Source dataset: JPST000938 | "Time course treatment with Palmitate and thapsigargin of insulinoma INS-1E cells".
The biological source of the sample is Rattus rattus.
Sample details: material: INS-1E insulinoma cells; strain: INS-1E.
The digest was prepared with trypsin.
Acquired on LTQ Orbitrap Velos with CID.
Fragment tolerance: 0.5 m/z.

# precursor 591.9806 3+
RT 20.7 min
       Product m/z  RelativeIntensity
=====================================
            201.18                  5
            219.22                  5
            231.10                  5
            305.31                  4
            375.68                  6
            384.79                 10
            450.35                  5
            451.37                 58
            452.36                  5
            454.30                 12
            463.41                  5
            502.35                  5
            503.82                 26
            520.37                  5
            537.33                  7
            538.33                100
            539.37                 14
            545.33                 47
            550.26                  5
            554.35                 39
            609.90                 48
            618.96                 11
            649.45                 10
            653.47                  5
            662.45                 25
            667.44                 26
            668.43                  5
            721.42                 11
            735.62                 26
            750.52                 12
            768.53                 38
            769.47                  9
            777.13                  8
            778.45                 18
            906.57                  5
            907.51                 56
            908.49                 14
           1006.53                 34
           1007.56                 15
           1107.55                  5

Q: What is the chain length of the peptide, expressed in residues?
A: 11 amino acid residues.

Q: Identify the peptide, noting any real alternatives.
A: [iTRAQ8plex]-SAEEGEVTESK[iTRAQ8plex] (0.99)

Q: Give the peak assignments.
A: 538.33 y(2)+ | 451.37 y(1)+ | 907.51 b(6)+ | 609.90 b(9)-H2O++ | 545.33 b(8)-H2O++ | 554.35 b(8)++ | 768.53 y(4)+ | 1006.53 b(7)+ | 667.44 y(3)+ | 503.82 b(7)++ | 662.45 b(10)++ | 778.45 b(5)+ | 1007.56 b(7)+ isotope | 908.49 b(6)+ isotope | 539.37 y(2)+ isotope | 750.52 y(4)-H2O+ | 454.30 b(6)++ | 721.42 b(4)+ | 618.96 b(9)++ | 384.79 y(4)++ | 649.45 y(3)-H2O+ | 769.47 y(4)+ isotope | 463.41 b(2)+ | 668.43 y(3)+ isotope | 520.37 y(2)-H2O+ | 1107.55 b(8)+ | 452.36 y(1)+ isotope | 653.47 b(10)-H2O++

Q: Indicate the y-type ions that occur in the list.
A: y1, y2, y3 and y4.

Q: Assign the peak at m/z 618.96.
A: The peak at m/z 618.96 belongs to b(9)++, i.e. the first 9 residues (SAEEGEVTE), charge 2+.

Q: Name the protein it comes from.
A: Tankyrase 1 binding protein 1 (Tnks1bp1, D3ZF26, Rattus norvegicus), residues 1642 to 1652.

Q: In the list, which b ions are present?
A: b2, b4, b5, b6, b7, b8, b9 and b10.